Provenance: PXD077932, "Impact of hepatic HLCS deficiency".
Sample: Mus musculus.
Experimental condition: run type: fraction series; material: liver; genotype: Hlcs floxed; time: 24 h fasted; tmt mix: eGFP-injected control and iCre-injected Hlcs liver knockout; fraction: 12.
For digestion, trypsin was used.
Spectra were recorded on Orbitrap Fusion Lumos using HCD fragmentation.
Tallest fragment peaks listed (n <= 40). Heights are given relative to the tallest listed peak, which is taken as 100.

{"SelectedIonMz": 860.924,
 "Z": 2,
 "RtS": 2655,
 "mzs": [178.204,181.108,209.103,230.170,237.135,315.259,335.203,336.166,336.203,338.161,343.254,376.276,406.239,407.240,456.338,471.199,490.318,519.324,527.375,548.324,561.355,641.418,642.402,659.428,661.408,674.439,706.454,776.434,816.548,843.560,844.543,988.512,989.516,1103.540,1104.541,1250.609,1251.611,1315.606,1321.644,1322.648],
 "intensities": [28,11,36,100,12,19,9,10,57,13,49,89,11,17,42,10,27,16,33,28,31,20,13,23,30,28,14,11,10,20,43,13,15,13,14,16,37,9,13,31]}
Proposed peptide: VVHAFDM[Oxidation]EDLGDK[TMT6plex]
Estimated confidence: very strong
Runners-up: none in contention
Theoretical neutral mass: 1719.8341 Da | Intensity explained: 42% | Bond coverage: 6 of 12 | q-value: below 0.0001 | Source protein: CDGSH iron-sulfur domain-containing protein 1 (Cisd1, Q91WS0) | Residues: 56-68 | Species: Mus musculus | Neutral mass: 1719.833 Da | Residues whose order the peaks leave open: V1-H3, F5-E8, G11-D12
Annotated peaks:
376.28,y1
548.32,y3
661.41,y4
776.43,y5
336.20,b3
407.24,b4
988.51,y7-CH4SO
1103.54,y8-CH4SO
1250.61,y9-CH4SO
1321.64,y10-CH4SO
471.20,int. HAFD
230.17,cleaved tag
989.52,y7-CH4SO iso1
1104.54,y8-CH4SO iso1